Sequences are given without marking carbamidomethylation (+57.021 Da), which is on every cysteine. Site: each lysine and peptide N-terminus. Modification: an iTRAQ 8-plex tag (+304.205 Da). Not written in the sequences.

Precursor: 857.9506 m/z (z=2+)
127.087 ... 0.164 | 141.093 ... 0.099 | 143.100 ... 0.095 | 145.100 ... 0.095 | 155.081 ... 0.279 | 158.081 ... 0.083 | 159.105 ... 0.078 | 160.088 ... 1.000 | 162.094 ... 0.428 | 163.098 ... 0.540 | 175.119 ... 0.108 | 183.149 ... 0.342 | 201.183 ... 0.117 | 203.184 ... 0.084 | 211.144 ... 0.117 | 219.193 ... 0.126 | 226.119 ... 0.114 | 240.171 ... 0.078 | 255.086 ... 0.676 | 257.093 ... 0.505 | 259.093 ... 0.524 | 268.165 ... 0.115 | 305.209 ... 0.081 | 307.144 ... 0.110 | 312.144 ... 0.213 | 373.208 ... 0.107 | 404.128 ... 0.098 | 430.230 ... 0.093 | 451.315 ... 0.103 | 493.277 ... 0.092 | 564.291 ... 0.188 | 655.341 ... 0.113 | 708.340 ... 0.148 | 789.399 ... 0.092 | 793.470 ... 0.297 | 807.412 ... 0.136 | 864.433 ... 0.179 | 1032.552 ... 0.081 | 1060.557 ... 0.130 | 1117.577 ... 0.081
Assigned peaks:
373.208: y4
430.230: y5
655.341: y8
564.291: b3
708.340: b5
807.412: b6
864.433: b7
1060.557: b9
1117.577: b10
789.399: b6-18
Leading candidate: GSDGSVGPVGPAGPIGS (almost certain)
PTMs: only the fixed ones; Formula: C66[13C]7H119N20[15N]O26; Monoisotopic mass: 1713.8840 Da; Mass error: +1.5 ppm; Share of listed intensity explained: 16%; Observed mass: 1713.887 Da; Specificity: one end was not made by the enzyme; Order taken from the database: G1-D3, G4-S5, P8-V9, P11-A12, P14-S17

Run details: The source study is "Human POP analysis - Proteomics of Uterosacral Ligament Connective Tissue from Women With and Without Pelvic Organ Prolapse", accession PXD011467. The sample derives from Homo sapiens. The protein sample was treated with trypsin for digestion. MS/MS acquired on Q Exactive.